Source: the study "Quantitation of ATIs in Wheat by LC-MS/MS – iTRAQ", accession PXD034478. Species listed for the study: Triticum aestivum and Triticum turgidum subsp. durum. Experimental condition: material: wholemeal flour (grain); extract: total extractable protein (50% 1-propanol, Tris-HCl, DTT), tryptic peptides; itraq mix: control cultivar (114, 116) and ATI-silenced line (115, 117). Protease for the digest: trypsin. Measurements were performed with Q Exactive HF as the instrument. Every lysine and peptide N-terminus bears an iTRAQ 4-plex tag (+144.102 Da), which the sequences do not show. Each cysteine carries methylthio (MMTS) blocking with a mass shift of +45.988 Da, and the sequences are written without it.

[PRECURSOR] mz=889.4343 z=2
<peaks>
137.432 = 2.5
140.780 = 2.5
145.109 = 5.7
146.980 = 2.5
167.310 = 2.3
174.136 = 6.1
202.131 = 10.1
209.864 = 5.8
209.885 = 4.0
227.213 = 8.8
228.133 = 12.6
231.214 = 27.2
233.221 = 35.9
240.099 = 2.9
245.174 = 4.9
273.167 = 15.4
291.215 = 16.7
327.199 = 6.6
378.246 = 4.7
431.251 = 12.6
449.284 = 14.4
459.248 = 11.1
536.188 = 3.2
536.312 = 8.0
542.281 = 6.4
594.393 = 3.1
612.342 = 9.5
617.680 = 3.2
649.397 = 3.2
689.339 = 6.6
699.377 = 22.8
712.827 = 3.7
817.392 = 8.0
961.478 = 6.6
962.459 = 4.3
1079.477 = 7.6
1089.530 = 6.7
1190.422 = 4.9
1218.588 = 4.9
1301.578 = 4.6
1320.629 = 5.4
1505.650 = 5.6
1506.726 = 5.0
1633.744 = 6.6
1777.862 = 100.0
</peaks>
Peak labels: 291.22 -> y1, 449.28 -> y3, 612.34 -> y4, 699.38 -> y5, 961.48 -> y7, 1089.53 -> y8, 1218.59 -> y9, 202.13 -> b1, 273.17 -> b2, 459.25 -> b3, 689.34 -> b5, 817.39 -> b6, 1079.48 -> b8, 542.28 -> b4-H2O, 174.14 -> a1, 245.17 -> a2, 431.25 -> a3, 1777.86 -> prec, 145.11 -> cleaved tag
Best match: GAWTEQFDSYGTK (99%)
Molecular formula: C75[13C]6H116N18[15N]2O25 | Error: -1.2 ppm | Share of listed intensity explained: 61% | Bond coverage: 10 of 12 | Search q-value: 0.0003 | Neutral mass: 1776.854 Da | Residues the ladder does not order: F7-D8, G11-T12